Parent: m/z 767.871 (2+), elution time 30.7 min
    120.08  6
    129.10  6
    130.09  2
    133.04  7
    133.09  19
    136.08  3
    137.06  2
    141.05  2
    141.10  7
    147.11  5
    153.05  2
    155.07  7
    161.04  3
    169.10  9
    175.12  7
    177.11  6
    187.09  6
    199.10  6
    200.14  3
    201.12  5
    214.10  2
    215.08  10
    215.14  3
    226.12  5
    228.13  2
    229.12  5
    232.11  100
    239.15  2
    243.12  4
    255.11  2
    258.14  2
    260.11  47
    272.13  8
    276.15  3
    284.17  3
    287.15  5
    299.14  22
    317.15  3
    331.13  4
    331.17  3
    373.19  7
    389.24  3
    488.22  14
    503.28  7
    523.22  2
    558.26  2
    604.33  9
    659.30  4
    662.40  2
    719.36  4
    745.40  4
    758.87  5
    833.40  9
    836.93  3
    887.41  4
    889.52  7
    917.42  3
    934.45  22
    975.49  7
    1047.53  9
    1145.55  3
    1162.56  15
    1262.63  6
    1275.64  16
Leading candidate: C(cam)VIDITNDTNLEK
Certainty: almost certain
Mods: carbamidomethylation on C1
Molecular formula: C63H107N17O25S
Calculated mass: 1533.7345 Da
Backbone bonds with an ion: 11 of 12
Organism: Homo sapiens
Peak labels: 129.10 [y1-H2O] | 130.09 [y1-NH3] | 133.04 [a1] | 147.11 [y1] | 200.14 [int. NL-CO] | 201.12 [int. ID-CO] | 215.14 [int. IT] | 228.13 [int. NL] | 229.12 [int. ID] | 232.11 [a2] | 258.14 [y2-H2O] | 260.11 [b2] | 276.15 [y2] | 331.13 [int. TND] | 373.19 [b3] | 389.24 [y3] | 488.22 [b4] | 503.28 [y4] | 604.33 [y5] | 719.36 [y6] | 758.87 [parent-H2O++] | 833.40 [y7] | 917.42 [y8-NH3] | 934.45 [y8] | 1047.53 [y9] | 1162.56 [y10] | 1275.64 [y11]

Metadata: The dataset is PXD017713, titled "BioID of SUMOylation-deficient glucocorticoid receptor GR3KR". This one is from Homo sapiens. Recorded for this sample: strain: Flp-In 293 T-REx; material: cells; genotype: BirA*-GR3KR SUMOylation-deficient glucocorticoid receptor (K277,293,703R), tetracycline-inducible; treatment: dexamethasone; time: 6 h; extract: Strep-Tactin biotin pull-down. Digested with trypsin. Run on LTQ Orbitrap Elite, fragmented with HCD.